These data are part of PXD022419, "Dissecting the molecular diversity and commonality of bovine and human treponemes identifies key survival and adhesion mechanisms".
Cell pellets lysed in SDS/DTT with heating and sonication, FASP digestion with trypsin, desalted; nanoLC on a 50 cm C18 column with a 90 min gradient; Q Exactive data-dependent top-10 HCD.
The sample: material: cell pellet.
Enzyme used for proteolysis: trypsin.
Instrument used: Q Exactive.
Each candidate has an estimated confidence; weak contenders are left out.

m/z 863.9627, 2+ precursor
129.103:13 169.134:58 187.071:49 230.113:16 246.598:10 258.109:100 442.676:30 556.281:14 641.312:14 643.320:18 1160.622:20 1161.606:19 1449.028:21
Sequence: ADAIPVFGLTVSHSNAK
Posterior probability: 0.90
PTMs: none
Calculated mass: 1725.9050 Da
Precursor mass error: +3.4 ppm
Intensity explained: 60%
From protein: Autotransporter domain-containing protein (HMPREF9195_01204, A0AA87NRW3)
Position in protein: 84-100
Neutral mass: 1725.911 Da
Annotated peaks: 129.103 [y1-18], 187.071 [b2], 230.113 [a3], 258.109 [b3], 556.281 [y5], 643.320 [y6], 1160.622 [y11]